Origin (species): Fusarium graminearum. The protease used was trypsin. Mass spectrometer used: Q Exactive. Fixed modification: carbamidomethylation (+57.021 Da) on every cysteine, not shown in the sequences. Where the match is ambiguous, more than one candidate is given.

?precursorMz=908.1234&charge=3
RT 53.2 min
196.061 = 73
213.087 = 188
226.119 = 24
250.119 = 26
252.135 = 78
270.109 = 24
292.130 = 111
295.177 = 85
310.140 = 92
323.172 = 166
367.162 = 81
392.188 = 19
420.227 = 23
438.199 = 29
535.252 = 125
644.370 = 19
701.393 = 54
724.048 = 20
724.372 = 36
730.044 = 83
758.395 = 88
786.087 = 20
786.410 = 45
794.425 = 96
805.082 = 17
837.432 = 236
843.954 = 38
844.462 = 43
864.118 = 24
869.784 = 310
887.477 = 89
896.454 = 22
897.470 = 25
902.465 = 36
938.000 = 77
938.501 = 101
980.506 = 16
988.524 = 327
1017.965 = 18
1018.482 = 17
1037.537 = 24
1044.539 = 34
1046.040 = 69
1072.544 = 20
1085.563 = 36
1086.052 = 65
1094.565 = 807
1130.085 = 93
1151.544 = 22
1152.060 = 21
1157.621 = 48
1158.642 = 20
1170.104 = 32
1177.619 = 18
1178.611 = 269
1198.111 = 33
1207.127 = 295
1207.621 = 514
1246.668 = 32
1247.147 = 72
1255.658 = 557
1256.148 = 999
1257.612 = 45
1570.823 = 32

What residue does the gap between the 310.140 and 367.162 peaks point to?
The interval measures 57.022 and matches glycine (G), residue mass 57.021.

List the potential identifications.
1. DPPGPAPDTTSVGENIIFRPSVNWR | 0.99

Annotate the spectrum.
1094.565 -> y19^2, 1255.658 -> y23^2, 1207.621 -> y22^2 M+1, 988.524 -> y17^2, 869.784 -> y24^3, 1207.127 -> y22^2, 1178.611 -> y21^2, 837.432 -> y23^3, 213.087 -> b2, 323.172 -> internal PGPA, 535.252 -> b6, 292.130 -> b3-H2O, 938.501 -> y16^2 M+1, 794.425 -> y13^2, 1130.085 -> y20^2, 310.140 -> b3, 887.477 -> y15^2, 758.395 -> y6, 367.162 -> b4, 252.135 -> internal PPG, 938.000 -> y16^2, 1046.040 -> y18^2, 1086.052 -> y19-NH3^2, 701.393 -> y11^2, 1157.621 -> y9-NH3, 844.462 -> y14^2 M+1, 843.954 -> y14^2, 1085.563 -> y19-H2O^2, 1044.539 -> y8-NH3, 1198.111 -> y22-H2O^2, 1570.823 -> y13-NH3, 1170.104 -> y21-NH3^2, 897.470 -> y7-NH3, 226.119 -> internal GPA, 420.227 -> internal PPGPA, 644.370 -> y10^2, 805.082 -> y22^3